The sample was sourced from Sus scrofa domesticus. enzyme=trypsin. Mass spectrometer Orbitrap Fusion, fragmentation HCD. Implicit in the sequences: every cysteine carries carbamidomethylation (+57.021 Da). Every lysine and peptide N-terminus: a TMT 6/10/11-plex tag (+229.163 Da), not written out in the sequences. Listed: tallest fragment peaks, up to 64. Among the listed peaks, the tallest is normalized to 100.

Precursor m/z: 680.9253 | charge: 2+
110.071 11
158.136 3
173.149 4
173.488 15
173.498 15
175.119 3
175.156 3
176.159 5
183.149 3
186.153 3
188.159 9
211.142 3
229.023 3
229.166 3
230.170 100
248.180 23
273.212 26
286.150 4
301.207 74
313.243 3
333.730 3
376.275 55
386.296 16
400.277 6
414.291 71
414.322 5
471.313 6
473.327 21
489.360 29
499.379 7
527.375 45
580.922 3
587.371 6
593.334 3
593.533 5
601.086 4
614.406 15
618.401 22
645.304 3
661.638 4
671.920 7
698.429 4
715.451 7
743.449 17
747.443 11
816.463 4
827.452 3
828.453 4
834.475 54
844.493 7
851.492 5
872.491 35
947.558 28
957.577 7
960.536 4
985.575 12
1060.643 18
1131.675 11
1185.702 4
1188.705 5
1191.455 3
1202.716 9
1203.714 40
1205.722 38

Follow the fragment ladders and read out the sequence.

A neutral mass of 1359.836 Da follows from the precursor at m/z 680.9253 with charge 2+.

y ladder as read from the C-terminus, with water plus a proton (19.018) as the base:
y1 376.275: +357.257 = K(+229.16)
y2 489.360: +113.085 = L/I
y3 618.401: +129.041 = E
y4 747.443: +129.042 = E
y5 834.475: +87.032 = S
y6 947.558: +113.083 = L/I
y7 1060.643: +113.085 = L/I
Between the last y ion and the whole peptide (MH+): 300.20 = A with the terminal +229.16

b ions in order from the N-terminus, measured from a proton (1.007):
b1 301.207: +300.200 = A with the terminal +229.16
b2 414.291: +113.084 = L/I
b3 527.375: +113.084 = L/I
b4 614.406: +87.031 = S
b5 743.449: +129.043 = E
b6 872.491: +129.042 = E
b7 985.575: +113.084 = L/I
What is left from the last b ion to MH+ less water: 357.26 = K(+229.16)

The spectrum matches ALISEEIK, whose calculated mass is 1359.838 Da. Note that the steps do not separate L from I.

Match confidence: 0.99
Fragment annotation: {"tag ion": 230.17, "a1": 273.21, "b1": 301.21, "y1": 376.28, "a2": 386.30, "b2": 414.29, "y2": 489.36, "a3": 499.38, "b3": 527.38, "b4": 614.41, "y3": 618.40, "precursor-H2O++": 671.92, "a5": 715.45, "b5": 743.45, "y4": 747.44, "y5-H2O": 816.46, "y5": 834.48, "a6": 844.49, "b6": 872.49, "y6": 947.56, "a7": 957.58, "b7": 985.58, "y7": 1060.64}